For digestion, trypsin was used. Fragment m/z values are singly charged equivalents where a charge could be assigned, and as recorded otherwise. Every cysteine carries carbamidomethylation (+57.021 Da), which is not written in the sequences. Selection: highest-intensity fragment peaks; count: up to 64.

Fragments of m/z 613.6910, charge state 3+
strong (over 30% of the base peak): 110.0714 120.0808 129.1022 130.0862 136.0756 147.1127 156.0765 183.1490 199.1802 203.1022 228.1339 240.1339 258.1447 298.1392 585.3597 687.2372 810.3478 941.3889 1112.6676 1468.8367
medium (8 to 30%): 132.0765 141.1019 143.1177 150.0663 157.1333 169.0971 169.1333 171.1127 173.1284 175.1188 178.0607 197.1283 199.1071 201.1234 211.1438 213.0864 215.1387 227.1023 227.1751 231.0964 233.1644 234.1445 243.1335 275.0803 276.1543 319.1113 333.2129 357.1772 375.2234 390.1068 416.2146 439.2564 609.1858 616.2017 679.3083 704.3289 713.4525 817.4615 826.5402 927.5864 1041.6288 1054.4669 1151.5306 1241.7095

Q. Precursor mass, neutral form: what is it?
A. 1838.051 Da, from (m/z − 1.00728) × 3.

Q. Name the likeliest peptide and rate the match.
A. GSILGGLEANTLKPLVEK
Chance of being right: 99%

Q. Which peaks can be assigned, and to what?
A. 147.1127 -> y1, 276.1543 -> y2, 375.2234 -> y3, 585.3597 -> y5, 713.4525 -> y6, 826.5402 -> y7, 927.5864 -> y8, 1041.6288 -> y9, 1112.6676 -> y10, 1241.7095 -> y11, 1468.8367 -> y14, 258.1447 -> b3, 129.1022 -> y1-H2O, 130.0862 -> y1-NH3, 240.1339 -> b3-H2O, 228.1339 -> int. LGG, 357.1772 -> int. GGLE, 439.2564 -> int. PLVE

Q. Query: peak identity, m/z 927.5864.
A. The ion y8 gives the peak at m/z 927.5864; it corresponds to the last 8 residues (TLKPLVEK), charge 1+.

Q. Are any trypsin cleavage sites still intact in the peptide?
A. None were missed.